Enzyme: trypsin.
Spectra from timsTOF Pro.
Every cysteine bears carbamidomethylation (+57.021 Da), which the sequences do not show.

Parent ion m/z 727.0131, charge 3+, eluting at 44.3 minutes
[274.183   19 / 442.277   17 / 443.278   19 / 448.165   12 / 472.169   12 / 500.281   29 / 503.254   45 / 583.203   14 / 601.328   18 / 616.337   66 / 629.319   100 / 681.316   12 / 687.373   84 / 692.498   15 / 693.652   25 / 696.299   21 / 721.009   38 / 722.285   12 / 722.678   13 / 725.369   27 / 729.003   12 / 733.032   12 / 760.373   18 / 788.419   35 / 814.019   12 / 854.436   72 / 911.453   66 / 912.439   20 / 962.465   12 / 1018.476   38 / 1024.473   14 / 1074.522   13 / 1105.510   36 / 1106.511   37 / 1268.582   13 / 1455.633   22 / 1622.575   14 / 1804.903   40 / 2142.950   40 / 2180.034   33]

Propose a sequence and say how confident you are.
  TRIEEPQGYSDDTALNDVR, probability 99%

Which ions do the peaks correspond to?
274.183 → y(2)+
500.281 → b(4)+
503.254 → y(4)+
601.328 → a(5)+
616.337 → y(5)+
629.319 → b(5)+
687.373 → y(6)+
696.299 → b(12)++
721.009 → p-H2O+++
788.419 → y(7)+
854.436 → b(7)+
911.453 → b(8)+
1018.476 → y(9)+
1074.522 → b(9)+
1105.510 → y(10)+
1106.511 → y(10)+ M+1
1268.582 → y(11)+

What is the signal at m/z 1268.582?
m/z 1268.582, ion y(11)+, the last 11 residues (YSDDTALNDVR), charge 1+.